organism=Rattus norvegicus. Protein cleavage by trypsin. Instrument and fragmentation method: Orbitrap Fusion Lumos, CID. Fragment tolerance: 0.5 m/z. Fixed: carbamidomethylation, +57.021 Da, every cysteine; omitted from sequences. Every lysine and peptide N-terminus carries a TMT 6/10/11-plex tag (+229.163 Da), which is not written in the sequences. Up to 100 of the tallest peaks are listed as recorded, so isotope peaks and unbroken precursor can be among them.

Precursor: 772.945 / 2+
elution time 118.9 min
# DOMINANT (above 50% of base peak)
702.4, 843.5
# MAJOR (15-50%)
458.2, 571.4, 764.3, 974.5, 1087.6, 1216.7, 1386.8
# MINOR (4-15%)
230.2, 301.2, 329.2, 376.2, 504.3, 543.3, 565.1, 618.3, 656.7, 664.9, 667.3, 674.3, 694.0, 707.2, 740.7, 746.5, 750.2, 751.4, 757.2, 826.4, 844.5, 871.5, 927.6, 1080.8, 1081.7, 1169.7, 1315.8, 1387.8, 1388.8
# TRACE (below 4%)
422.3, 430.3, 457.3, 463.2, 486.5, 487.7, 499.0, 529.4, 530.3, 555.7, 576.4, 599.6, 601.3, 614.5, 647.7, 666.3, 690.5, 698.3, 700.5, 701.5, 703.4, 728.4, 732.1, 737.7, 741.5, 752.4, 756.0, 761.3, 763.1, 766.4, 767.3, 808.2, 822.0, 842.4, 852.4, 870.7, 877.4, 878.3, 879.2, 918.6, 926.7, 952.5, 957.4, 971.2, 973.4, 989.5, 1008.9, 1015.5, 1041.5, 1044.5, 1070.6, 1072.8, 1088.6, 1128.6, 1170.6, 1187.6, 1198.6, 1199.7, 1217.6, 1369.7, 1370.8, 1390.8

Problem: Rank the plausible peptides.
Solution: VEIMPQNQK (confident, 99%)

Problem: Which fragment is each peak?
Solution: 301.2 (a1); 329.2 (b1); 376.2 (y1); 430.3 (a2); 458.2 (b2); 504.3 (y2); 543.3 (a3); 571.4 (b3); 618.3 (y3); 702.4 (b4); 703.4 (b4 isotope); 746.5 (y4); 826.4 (y5-NH3); 843.5 (y5); 844.5 (y5 isotope); 927.6 (b6); 957.4 (y6-NH3); 974.5 (y6); 1041.5 (b7); 1070.6 (y7-NH3); 1087.6 (y7); 1088.6 (y7 isotope); 1169.7 (b8); 1170.6 (b8 isotope); 1198.6 (y8-H2O); 1216.7 (y8); 1217.6 (y8 isotope)

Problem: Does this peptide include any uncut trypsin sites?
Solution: Zero missed sites.

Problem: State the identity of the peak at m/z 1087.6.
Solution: mz=1087.6; ion=y7; description=the last 7 residues (IMPQNQK), charge 1+

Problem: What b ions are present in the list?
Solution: b1, b2, b3, b4, b6, b7 and b8.